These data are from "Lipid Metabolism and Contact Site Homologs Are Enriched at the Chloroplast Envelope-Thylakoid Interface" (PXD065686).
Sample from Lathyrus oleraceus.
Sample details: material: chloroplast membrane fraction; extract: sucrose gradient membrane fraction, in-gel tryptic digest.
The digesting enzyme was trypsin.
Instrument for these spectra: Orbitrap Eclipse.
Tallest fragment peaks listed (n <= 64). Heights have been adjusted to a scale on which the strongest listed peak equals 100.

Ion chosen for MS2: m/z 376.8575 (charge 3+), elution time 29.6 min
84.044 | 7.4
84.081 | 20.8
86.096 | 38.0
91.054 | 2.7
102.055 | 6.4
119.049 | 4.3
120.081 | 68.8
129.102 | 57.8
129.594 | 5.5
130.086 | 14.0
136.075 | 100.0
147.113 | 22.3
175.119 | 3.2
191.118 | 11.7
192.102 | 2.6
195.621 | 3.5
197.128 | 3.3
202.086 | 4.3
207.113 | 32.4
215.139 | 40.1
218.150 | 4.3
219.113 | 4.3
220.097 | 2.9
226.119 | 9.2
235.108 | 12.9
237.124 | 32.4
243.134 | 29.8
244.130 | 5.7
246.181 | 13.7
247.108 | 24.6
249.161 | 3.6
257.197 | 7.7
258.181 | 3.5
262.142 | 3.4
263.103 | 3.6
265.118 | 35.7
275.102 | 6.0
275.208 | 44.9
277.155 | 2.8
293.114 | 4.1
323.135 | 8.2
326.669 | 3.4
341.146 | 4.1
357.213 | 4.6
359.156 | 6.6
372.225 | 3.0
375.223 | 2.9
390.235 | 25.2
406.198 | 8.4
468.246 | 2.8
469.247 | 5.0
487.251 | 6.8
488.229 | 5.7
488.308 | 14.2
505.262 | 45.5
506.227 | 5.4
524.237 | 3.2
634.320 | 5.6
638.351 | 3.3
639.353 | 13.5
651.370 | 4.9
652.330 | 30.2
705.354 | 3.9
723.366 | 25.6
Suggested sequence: LEYAFN[+0.9840]DKK (99%)
Modifications: deamidation on N6
Calculated monoisotopic mass: 1127.5499 Da
Intensity explained: 80%
Cleavages seen: 7 of 8
Species: Pisum sativum
Matched peaks: 84.044 E-H2O immonium | 84.081 K-NH3 immonium | 86.096 L/I immonium | 102.055 E immonium | 120.081 F immonium | 129.102 y1-H2O | 129.594 y2-NH3 2+ | 130.086 y1-NH3 | 136.075 Y immonium | 147.113 y1 | 191.118 internal AF-CO | 195.621 y3 2+ | 207.113 internal YA-CO | 215.139 a2 | 219.113 internal AF | 235.108 internal YA | 243.134 b2 | 244.130 y4-H2O 2+ | 257.197 y2-H2O | 258.181 y2-NH3 | 263.103 internal FN[+0.9840] | 265.118 internal EY-CO | 275.102 internal EY-H2O | 275.208 y2 | 293.114 internal EY | 326.669 y5 2+ | 359.156 internal N[+0.9840]DK | 372.225 y3-H2O | 390.235 y3 | 406.198 b3 | 487.251 y4-H2O | 505.262 y4 | 506.227 internal FN[+0.9840]DK | 634.320 y5-H2O | 652.330 y5 | 705.354 y6-H2O | 723.366 y6